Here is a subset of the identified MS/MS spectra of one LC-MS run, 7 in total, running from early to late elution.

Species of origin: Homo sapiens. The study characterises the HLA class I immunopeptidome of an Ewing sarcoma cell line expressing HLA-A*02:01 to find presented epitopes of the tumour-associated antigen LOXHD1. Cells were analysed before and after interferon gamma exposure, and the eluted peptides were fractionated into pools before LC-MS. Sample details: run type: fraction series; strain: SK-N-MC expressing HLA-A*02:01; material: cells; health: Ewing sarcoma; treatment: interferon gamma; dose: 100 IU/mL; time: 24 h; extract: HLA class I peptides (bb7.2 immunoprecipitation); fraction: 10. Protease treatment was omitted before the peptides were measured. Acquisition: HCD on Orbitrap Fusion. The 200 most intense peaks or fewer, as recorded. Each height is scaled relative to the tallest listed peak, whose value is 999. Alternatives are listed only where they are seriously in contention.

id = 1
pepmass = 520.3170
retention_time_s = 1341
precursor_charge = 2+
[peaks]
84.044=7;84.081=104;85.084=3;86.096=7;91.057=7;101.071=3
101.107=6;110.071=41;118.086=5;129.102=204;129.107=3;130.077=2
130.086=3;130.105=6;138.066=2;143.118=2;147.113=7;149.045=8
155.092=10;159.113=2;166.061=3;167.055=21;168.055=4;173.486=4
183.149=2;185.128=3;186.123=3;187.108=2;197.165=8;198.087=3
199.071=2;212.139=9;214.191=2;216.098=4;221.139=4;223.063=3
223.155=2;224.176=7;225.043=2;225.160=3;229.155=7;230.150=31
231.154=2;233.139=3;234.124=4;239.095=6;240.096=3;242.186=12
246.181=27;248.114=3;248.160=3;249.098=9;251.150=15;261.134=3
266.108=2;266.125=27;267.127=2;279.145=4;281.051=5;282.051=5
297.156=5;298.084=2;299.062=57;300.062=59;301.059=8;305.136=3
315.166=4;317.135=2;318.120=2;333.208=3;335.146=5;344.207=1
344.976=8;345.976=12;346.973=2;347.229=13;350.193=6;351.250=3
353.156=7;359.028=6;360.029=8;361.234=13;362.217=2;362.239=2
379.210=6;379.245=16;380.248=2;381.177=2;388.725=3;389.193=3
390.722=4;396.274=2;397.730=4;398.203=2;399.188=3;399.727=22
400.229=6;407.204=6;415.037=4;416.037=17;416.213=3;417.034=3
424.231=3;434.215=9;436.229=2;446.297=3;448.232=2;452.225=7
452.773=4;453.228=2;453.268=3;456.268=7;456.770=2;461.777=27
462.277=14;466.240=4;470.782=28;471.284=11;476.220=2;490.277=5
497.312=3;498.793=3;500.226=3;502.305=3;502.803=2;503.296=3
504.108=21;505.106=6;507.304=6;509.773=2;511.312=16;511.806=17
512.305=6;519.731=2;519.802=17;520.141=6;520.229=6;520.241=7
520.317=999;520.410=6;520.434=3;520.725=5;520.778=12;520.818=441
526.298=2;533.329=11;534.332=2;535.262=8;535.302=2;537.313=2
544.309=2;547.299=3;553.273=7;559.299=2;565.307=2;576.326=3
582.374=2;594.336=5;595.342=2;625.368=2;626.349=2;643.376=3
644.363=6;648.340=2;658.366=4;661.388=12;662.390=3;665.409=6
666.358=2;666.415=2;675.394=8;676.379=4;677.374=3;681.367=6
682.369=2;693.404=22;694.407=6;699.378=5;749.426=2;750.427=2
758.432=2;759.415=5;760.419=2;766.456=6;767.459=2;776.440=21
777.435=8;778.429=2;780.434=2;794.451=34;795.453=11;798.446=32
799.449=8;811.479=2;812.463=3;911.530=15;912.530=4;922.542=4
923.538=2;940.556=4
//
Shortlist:
1. KLHQSVTKV (99%)
Modified residues: none
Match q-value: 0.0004
Neutral mass: 1038.619 Da
Residues whose order the peaks leave open: none
Fragment matches: 84.044 (imm(Q-NH3)), 84.081 (imm(K-NH3)), 85.084 (imm(K-NH3) 13C), 86.096 (imm(L/I)), 101.071 (imm(Q)), 101.107 (a1), 110.071 (imm(H)), 118.086 (y1), 214.191 (a2), 224.176 (b2-H2O), 225.160 (b2-NH3), 229.155 (y2-NH3), 242.186 (b2), 246.181 (y2), 297.156 (internal QSV-H2O), 315.166 (internal QSV), 335.146 (internal HQS-H2O), 347.229 (y3), 351.250 (a3), 353.156 (internal HQS), 361.234 (b3-H2O), 362.217 (b3-NH3), 362.239 (b3-H2O 13C), 379.210 (internal LHQ), 379.245 (b3), 380.248 (b3 13C), 388.725 (b7-H2O++), 390.722 (y7-H2O++), 397.730 (b7++), 399.727 (y7++), 400.229 (y7++ 13C), 416.213 (internal QSVT), 446.297 (y4), 452.225 (internal HQSV), 452.773 (b8-H2O++), 453.228 (internal HQSV 13C), 453.268 (b8-NH3++), 456.268 (y8++), 456.770 (y8++ 13C), 461.777 (b8++), 462.277 (b8++ 13C), 466.240 (internal LHQS), 490.277 (b4-NH3), 507.304 (b4), 511.312 (precursor-H2O++), 511.806 (precursor-NH3++), 512.305 (precursor-NH3++ 13C), 520.317 (precursor++), 533.329 (y5), 534.332 (y5 13C), 576.326 (b5-H2O), 594.336 (b5), 595.342 (b5 13C), 643.376 (y6-H2O), 644.363 (y6-NH3), 661.388 (y6), 662.390 (y6 13C), 665.409 (a6), 666.415 (a6 13C), 675.394 (b6-H2O), 676.379 (b6-NH3), 693.404 (b6), 694.407 (b6 13C), 766.456 (a7), 767.459 (a7 13C), 776.440 (b7-H2O), 780.434 (y7-H2O), 794.451 (b7), 795.453 (b7 13C), 798.446 (y7), 799.449 (y7 13C), 911.530 (y8), 912.530 (y8 13C), 922.542 (b8), 923.538 (b8 13C)

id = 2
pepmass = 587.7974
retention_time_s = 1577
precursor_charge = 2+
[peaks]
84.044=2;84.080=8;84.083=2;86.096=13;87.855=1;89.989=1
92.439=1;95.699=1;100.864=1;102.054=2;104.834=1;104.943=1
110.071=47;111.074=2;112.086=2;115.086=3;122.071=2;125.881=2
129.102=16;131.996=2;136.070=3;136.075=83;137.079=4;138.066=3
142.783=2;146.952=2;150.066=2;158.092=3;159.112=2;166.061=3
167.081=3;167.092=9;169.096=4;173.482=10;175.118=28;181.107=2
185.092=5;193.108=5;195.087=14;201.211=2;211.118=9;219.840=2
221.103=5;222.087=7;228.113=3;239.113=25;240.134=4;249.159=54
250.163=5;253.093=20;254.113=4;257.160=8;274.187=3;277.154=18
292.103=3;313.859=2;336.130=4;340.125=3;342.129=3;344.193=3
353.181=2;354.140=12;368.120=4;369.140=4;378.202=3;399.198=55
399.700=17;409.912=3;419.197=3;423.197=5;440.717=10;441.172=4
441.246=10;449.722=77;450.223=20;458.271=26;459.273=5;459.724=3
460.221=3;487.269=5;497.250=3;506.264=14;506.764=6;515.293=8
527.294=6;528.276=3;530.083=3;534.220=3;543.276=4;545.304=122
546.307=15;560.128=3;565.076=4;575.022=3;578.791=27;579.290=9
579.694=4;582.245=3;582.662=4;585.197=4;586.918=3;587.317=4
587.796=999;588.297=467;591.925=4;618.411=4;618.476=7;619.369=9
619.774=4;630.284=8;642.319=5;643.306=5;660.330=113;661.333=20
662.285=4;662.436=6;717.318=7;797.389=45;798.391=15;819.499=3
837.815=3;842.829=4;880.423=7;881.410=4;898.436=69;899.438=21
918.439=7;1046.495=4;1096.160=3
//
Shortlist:
1. YLTHDSPSVR (99%)
Modified residues: none
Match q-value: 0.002
Neutral mass: 1173.580 Da
Residues whose order the peaks leave open: P7-S8
Fragment matches: 86.096 (imm(L/I)), 110.071 (imm(H)), 111.074 (imm(H) 13C), 112.086 (imm(R-NH3)), 136.075 (imm(Y)), 137.079 (imm(Y) 13C), 158.092 (y1-NH3), 167.081 (internal SP-H2O), 175.118 (y1), 185.092 (internal SP), 211.118 (internal TH-CO), 221.103 (internal TH-H2O), 239.113 (internal TH), 249.159 (a2), 250.163 (a2 13C), 253.093 (internal HD), 257.160 (y2-NH3), 274.187 (y2), 277.154 (b2), 336.130 (internal THD-H2O), 340.125 (internal HDS), 344.193 (y3-NH3), 354.140 (internal THD), 378.202 (b3), 399.198 (y7++), 399.700 (y7++ 13C), 440.717 (y8-H2O++), 441.172 (internal THDS), 441.246 (y4-NH3), 449.722 (y8++), 450.223 (y8++ 13C), 458.271 (y4), 459.273 (y4 13C), 497.250 (b4-H2O), 506.264 (y9++), 506.764 (y9++ 13C), 527.294 (y5-H2O), 528.276 (y5-NH3), 545.304 (y5), 546.307 (y5 13C), 578.791 (precursor-H2O++), 579.290 (precursor-H2O++ 13C), 587.796 (precursor++), 588.297 (precursor++ 13C), 630.284 (b5), 642.319 (y6-H2O), 643.306 (y6-NH3), 660.330 (y6), 661.333 (y6 13C), 717.318 (b6), 797.389 (y7), 798.391 (y7 13C), 880.423 (y8-H2O), 881.410 (y8-NH3), 898.436 (y8), 899.438 (y8 13C)

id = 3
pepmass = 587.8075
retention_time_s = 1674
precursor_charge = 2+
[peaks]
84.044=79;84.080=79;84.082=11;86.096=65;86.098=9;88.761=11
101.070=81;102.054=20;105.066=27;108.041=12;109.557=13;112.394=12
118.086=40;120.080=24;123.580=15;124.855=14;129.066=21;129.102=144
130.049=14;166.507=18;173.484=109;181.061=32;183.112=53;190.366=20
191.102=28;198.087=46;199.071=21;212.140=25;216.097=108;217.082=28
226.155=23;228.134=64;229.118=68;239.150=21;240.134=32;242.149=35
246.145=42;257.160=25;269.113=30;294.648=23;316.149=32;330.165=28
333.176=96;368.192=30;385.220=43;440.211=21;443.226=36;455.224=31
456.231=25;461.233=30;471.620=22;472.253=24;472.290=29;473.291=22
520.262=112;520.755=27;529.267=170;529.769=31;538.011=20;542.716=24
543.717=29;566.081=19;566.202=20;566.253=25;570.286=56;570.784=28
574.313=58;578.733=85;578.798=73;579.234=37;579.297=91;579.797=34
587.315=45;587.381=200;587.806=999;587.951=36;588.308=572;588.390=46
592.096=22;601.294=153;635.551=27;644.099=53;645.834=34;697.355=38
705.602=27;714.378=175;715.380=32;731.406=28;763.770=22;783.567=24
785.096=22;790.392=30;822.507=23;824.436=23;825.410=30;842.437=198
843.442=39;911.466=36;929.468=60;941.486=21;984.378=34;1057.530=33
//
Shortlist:
1. KQQSELQSQV (99%)
Modified residues: none
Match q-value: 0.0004
Neutral mass: 1173.600 Da
Residues whose order the peaks leave open: K1-Q2
Fragment matches: 84.044 (imm(E-H2O)), 84.080 (imm(K-NH3)), 86.096 (imm(L/I)), 101.070 (imm(Q)), 102.054 (imm(E)), 118.086 (y1), 198.087 (internal QS-H2O), 199.071 (internal SE-H2O), 216.097 (internal QS), 217.082 (internal SE), 228.134 (y2-H2O), 229.118 (y2-NH3), 239.150 (b2-H2O), 240.134 (b2-NH3), 242.149 (internal LQ), 246.145 (y2), 257.160 (b2), 316.149 (y3-NH3), 330.165 (internal SEL), 333.176 (y3), 368.192 (b3-NH3), 385.220 (b3), 443.226 (y4-H2O), 455.224 (b4-NH3), 461.233 (y4), 472.253 (b4), 520.262 (b9-H2O++), 520.755 (b9-NH3++), 529.267 (b9++), 529.769 (b9++ 13C), 574.313 (y5), 578.798 (precursor-H2O++), 579.297 (precursor-NH3++), 579.797 (precursor-NH3++ 13C), 587.806 (precursor++), 588.308 (precursor++ 13C), 601.294 (b5), 697.355 (b6-NH3), 714.378 (b6), 715.380 (b6 13C), 790.392 (y7), 825.410 (b7-NH3), 842.437 (b7), 843.442 (b7 13C), 929.468 (b8), 1057.530 (b9)

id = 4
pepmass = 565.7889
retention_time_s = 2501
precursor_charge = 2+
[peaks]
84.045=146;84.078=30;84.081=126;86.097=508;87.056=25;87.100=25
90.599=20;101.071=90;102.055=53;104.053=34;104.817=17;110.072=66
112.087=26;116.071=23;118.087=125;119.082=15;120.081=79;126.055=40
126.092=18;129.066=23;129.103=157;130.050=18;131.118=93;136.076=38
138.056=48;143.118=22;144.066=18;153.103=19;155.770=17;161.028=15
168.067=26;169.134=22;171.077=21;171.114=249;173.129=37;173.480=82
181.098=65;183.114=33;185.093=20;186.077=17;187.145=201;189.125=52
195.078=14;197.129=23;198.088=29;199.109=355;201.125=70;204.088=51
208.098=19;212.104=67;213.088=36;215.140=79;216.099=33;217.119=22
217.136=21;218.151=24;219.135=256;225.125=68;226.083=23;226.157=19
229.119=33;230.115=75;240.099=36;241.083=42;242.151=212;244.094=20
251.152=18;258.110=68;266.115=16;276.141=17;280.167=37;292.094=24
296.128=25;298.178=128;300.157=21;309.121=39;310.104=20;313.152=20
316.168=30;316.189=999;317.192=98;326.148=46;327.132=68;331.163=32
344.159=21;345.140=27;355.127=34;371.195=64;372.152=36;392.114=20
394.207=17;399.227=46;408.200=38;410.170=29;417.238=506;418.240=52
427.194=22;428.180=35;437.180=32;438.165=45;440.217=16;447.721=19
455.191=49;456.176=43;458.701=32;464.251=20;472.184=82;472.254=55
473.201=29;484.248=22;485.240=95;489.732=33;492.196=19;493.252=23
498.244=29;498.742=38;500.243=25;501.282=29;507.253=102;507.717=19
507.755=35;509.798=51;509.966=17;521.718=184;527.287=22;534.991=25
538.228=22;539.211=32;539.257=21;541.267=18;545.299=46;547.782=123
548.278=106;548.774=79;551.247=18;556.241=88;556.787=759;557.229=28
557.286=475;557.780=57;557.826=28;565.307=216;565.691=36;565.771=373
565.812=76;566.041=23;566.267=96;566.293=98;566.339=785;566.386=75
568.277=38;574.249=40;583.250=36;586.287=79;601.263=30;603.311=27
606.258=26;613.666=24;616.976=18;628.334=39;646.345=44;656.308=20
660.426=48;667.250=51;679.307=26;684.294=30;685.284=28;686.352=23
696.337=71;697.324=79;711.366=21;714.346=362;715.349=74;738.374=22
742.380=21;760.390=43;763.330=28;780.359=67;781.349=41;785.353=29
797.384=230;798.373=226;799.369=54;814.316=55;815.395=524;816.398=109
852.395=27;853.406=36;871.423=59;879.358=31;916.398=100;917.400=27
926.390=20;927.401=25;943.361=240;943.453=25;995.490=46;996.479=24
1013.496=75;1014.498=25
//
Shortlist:
1. IQENTQTPTV (99%)
Modified residues: none
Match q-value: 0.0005
Neutral mass: 1129.563 Da
Residues whose order the peaks leave open: I1-Q2
Fragment matches: 84.045 (imm(E-H2O)), 86.097 (imm(L/I)), 87.056 (imm(N)), 87.100 (imm(L/I) 13C), 101.071 (imm(Q)), 102.055 (imm(E)), 118.087 (y1), 171.114 (internal TP-CO), 181.098 (internal TP-H2O), 198.088 (internal NT-H2O), 199.109 (internal TP), 201.125 (y2-H2O), 212.104 (internal TQ-H2O), 216.099 (internal NT), 219.135 (y2), 225.125 (b2-NH3), 226.083 (internal EN-H2O), 230.115 (internal TQ), 240.099 (internal QE-H2O), 242.151 (b2), 244.094 (internal EN), 258.110 (internal QE), 298.178 (y3-H2O), 300.157 (internal TPT), 313.152 (internal TQT-H2O), 316.189 (y3), 317.192 (y3 13C), 326.148 (internal NTQ-H2O), 327.132 (internal ENT-H2O), 331.163 (internal TQT), 344.159 (internal NTQ), 345.140 (internal ENT), 371.195 (b3), 372.152 (internal QEN), 399.227 (y4-H2O), 417.238 (y4), 418.240 (y4 13C), 473.201 (internal QENT), 485.240 (b4), 527.287 (y5-H2O), 545.299 (y5), 556.787 (precursor-H2O++), 557.286 (precursor-H2O++ 13C), 568.277 (b5-H2O), 586.287 (b5), 628.334 (y6-H2O), 646.345 (y6), 686.352 (a6), 696.337 (b6-H2O), 697.324 (b6-NH3), 714.346 (b6), 715.349 (b6 13C), 742.380 (y7-H2O), 760.390 (y7), 797.384 (b7-H2O), 798.373 (b7-NH3), 799.369 (b7-NH3 13C), 815.395 (b7), 816.398 (b7 13C), 871.423 (y8-H2O), 995.490 (b9-H2O), 996.479 (b9-NH3), 1013.496 (b9), 1014.498 (b9 13C)

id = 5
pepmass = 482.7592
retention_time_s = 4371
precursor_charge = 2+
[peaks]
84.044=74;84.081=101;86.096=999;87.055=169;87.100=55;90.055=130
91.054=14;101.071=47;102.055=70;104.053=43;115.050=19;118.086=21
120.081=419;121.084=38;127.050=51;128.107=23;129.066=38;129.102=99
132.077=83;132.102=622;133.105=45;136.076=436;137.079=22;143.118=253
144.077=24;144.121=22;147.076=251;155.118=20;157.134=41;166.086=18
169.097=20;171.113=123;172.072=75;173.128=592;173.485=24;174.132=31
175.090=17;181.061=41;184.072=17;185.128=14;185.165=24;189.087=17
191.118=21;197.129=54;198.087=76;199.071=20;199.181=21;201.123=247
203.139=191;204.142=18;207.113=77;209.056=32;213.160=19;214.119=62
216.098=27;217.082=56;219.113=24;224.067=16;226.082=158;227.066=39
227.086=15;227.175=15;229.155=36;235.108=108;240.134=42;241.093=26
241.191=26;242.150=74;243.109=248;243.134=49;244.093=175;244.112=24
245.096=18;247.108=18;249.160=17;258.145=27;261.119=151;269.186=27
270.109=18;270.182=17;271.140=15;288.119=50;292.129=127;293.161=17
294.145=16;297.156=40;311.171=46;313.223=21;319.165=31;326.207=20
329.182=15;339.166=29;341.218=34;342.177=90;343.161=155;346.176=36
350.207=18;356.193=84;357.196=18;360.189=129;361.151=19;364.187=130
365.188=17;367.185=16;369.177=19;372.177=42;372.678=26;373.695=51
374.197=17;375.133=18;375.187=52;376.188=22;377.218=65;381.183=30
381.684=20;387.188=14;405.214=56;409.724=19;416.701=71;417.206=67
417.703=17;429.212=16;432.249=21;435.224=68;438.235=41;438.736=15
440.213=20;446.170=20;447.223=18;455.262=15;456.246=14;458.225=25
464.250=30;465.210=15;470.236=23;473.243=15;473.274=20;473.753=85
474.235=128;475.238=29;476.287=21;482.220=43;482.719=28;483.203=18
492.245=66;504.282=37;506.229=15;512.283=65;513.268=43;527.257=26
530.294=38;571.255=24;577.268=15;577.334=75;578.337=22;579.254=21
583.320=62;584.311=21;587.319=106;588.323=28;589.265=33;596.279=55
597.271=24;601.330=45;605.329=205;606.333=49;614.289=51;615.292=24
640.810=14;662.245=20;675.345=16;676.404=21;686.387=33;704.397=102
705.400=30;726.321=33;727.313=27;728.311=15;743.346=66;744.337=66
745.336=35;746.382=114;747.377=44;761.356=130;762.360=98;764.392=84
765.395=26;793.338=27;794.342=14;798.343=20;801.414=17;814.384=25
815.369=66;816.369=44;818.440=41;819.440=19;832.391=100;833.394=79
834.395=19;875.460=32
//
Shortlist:
1. SLYAGLVNGA (99%)
Modified residues: none
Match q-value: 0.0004
Neutral mass: 963.504 Da
Residues whose order the peaks leave open: S1-L2
Fragment matches: 86.096 (imm(L/I)), 87.055 (imm(N)), 87.100 (imm(L/I) 13C), 90.055 (y1), 129.066 (y2-H2O), 136.076 (imm(Y)), 137.079 (imm(Y) 13C), 144.077 (internal NG-CO), 147.076 (y2), 172.072 (internal NG), 173.128 (a2), 174.132 (a2 13C), 185.165 (internal LV-CO), 201.123 (b2), 207.113 (internal YA-CO), 213.160 (internal LV), 214.119 (internal VN), 235.108 (internal YA), 242.150 (internal AGL), 243.109 (y3-H2O), 244.093 (y3-NH3), 244.112 (y3-H2O 13C), 245.096 (y3-NH3 13C), 261.119 (y3), 270.182 (internal GLV), 271.140 (internal VNG), 292.129 (internal YAG), 341.218 (internal AGLV), 342.177 (y4-H2O), 343.161 (y4-NH3), 346.176 (b3-H2O), 360.189 (y4), 364.187 (b3), 365.188 (b3 13C), 405.214 (internal LYAG), 435.224 (b4), 456.246 (y5-NH3), 464.250 (a5), 473.274 (y5), 473.753 (precursor-H2O++), 474.235 (b5-H2O), 475.238 (b5-H2O 13C), 492.245 (b5), 513.268 (y6-NH3), 530.294 (y6), 577.334 (a6), 578.337 (a6 13C), 587.319 (b6-H2O), 588.323 (b6-H2O 13C), 601.330 (y7), 605.329 (b6), 606.333 (b6 13C), 676.404 (a7), 686.387 (b7-H2O), 704.397 (b7), 705.400 (b7 13C), 764.392 (y8), 765.395 (y8 13C), 801.414 (b8-NH3), 818.440 (b8), 819.440 (b8 13C), 875.460 (b9)
Likely interfering peptide: GLSEAMNEL (2+), giving 132.102 (y1), 171.113 (b2), 258.145 (b3), 375.187 (y3), 387.188 (b4), 458.225 (b5), 506.229 (y4), 577.268 (y5), 589.265 (b6), 793.338 (y7)

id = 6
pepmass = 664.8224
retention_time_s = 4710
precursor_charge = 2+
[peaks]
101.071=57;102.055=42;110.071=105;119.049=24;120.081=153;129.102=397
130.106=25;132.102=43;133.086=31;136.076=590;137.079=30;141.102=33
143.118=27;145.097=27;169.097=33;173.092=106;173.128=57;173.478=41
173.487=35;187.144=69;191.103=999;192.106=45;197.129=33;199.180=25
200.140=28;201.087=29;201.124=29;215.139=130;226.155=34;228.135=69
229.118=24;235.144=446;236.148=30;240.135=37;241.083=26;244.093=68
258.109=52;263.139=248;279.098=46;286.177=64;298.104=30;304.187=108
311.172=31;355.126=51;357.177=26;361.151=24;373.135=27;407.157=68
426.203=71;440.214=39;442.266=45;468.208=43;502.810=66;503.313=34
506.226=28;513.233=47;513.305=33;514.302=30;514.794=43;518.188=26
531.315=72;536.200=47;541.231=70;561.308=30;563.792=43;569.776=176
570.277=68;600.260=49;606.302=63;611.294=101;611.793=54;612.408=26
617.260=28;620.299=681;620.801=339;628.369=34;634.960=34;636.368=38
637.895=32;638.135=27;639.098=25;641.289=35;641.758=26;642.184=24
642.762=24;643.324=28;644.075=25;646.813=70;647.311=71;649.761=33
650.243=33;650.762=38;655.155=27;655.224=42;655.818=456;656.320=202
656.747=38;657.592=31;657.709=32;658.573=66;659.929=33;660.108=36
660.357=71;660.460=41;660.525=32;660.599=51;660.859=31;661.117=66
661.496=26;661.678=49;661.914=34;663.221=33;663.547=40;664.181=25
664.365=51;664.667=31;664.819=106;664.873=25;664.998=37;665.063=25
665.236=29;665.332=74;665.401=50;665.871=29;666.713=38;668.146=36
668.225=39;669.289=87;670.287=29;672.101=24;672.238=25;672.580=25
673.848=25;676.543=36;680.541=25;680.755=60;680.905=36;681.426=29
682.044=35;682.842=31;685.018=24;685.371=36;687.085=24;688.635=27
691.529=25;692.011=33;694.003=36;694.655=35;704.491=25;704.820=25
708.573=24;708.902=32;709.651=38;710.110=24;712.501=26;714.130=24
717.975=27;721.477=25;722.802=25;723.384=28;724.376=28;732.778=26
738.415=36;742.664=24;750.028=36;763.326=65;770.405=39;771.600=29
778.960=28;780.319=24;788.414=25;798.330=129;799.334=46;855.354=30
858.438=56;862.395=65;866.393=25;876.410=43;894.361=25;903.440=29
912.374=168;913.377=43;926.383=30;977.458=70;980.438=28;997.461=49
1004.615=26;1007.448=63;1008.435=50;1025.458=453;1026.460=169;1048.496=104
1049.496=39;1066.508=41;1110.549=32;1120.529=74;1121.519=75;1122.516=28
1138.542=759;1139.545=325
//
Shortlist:
1. YVYDQEGGLLTA (99%)
Modified residues: none
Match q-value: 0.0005
Neutral mass: 1327.630 Da
Residues whose order the peaks leave open: Y1-V2, T11-A12
Fragment matches: 101.071 (imm(Q)), 102.055 (imm(E)), 136.076 (imm(Y)), 137.079 (imm(Y) 13C), 173.092 (y2-H2O), 187.144 (internal LT-CO), 191.103 (y2), 192.106 (y2 13C), 197.129 (internal LT-H2O), 215.139 (internal LT), 228.135 (internal GGL), 235.144 (a2), 236.148 (a2 13C), 244.093 (internal DQ), 258.109 (internal QE), 263.139 (b2), 279.098 (internal YD), 286.177 (y3-H2O), 304.187 (y3), 355.126 (internal DQE-H2O), 357.177 (internal EGGL), 373.135 (internal DQE), 407.157 (internal YDQ), 426.203 (b3), 506.226 (internal VYDQ), 513.233 (a4), 513.305 (y6-H2O), 531.315 (y6), 536.200 (internal YDQE), 541.231 (b4), 655.818 (precursor-H2O++), 656.320 (precursor-H2O++ 13C), 660.357 (y7), 664.819 (precursor++), 669.289 (b5), 670.287 (b5 13C), 770.405 (y8-H2O), 780.319 (b6-H2O), 788.414 (y8), 798.330 (b6), 799.334 (b6 13C), 855.354 (b7), 894.361 (b8-H2O), 903.440 (y9), 912.374 (b8), 913.377 (b8 13C), 997.461 (a9), 1007.448 (b9-H2O), 1008.435 (b9-NH3), 1025.458 (b9), 1026.460 (b9 13C), 1048.496 (y10-H2O), 1049.496 (y10-H2O 13C), 1066.508 (y10), 1110.549 (a10), 1120.529 (b10-H2O), 1121.519 (b10-NH3), 1122.516 (b10-NH3 13C), 1138.542 (b10), 1139.545 (b10 13C)

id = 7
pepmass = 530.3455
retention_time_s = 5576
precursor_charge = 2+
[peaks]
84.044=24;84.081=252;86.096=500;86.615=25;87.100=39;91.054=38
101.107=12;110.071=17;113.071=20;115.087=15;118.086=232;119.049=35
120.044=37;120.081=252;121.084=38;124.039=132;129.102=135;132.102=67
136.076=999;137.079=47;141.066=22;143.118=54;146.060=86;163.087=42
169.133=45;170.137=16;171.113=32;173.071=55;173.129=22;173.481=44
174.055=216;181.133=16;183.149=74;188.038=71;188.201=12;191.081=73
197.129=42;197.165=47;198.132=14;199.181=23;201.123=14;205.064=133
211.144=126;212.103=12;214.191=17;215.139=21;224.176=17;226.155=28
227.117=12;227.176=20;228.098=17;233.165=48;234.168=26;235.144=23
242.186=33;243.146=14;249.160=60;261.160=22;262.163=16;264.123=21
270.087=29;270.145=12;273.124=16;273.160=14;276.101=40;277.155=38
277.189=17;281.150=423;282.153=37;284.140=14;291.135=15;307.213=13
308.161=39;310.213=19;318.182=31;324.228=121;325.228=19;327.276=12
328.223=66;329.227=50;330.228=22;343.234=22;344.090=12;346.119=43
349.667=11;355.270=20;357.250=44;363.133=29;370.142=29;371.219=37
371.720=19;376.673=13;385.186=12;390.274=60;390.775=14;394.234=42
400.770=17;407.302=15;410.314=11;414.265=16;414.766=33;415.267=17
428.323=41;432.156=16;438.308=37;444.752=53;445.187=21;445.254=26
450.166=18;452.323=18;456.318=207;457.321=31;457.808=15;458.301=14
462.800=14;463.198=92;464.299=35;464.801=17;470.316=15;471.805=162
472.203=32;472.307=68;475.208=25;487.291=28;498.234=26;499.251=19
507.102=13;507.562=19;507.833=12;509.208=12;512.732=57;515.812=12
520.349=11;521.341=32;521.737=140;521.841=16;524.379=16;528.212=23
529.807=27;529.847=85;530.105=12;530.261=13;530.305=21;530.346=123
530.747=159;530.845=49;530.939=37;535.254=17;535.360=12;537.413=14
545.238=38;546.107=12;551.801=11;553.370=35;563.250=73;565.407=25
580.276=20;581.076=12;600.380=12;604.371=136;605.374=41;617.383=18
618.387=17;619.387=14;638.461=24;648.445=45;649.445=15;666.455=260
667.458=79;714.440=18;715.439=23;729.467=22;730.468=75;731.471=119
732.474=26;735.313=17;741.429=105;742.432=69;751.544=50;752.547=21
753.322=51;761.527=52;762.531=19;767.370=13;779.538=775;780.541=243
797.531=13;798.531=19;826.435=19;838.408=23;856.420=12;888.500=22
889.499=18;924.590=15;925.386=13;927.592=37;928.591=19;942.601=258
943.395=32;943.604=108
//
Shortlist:
1. KLTIPILYV (99%)
Modified residues: none
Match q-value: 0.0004
Neutral mass: 1058.676 Da
Residues whose order the peaks leave open: K1-L2
Fragment matches: 84.081 (imm(K-NH3)), 86.096 (imm(L/I)), 87.100 (imm(L/I) 13C), 101.107 (a1), 118.086 (y1), 136.076 (imm(Y)), 137.079 (imm(Y) 13C), 183.149 (internal IP-CO), 197.129 (internal LT-H2O), 198.132 (internal LT-H2O 13C), 199.181 (internal IL-CO), 211.144 (internal IP), 214.191 (a2), 215.139 (internal LT), 224.176 (b2-H2O), 227.176 (internal IL), 242.186 (b2), 249.160 (internal LY-CO), 277.155 (internal LY), 277.189 (b5++), 281.150 (y2), 282.153 (y2 13C), 310.213 (internal LTI-H2O), 324.228 (internal IPI), 328.223 (internal LTI), 343.234 (b3), 390.274 (b7++), 390.775 (b7++ 13C), 394.234 (y3), 428.323 (a4), 438.308 (b4-H2O), 456.318 (b4), 457.321 (b4 13C), 462.800 (b8-H2O++), 471.805 (b8++), 472.307 (b8++ 13C), 487.291 (internal PILY), 521.341 (precursor-H2O++), 521.841 (precursor-H2O++ 13C), 530.346 (precursor++), 530.845 (precursor++ 13C), 535.360 (b5-H2O), 553.370 (b5), 604.371 (y5), 605.374 (y5 13C), 638.461 (a6), 648.445 (b6-H2O), 649.445 (b6-H2O 13C), 666.455 (b6), 667.458 (b6 13C), 751.544 (a7), 752.547 (a7 13C), 761.527 (b7-H2O), 762.531 (b7-H2O 13C), 779.538 (b7), 780.541 (b7 13C), 924.590 (b8-H2O), 942.601 (b8), 943.604 (b8 13C)
Likely interfering peptide: GLFPWTPKL (2+), giving 132.102 (y1), 171.113 (b2), 318.182 (b3), 357.250 (y3), 741.429 (y6), 888.500 (y7)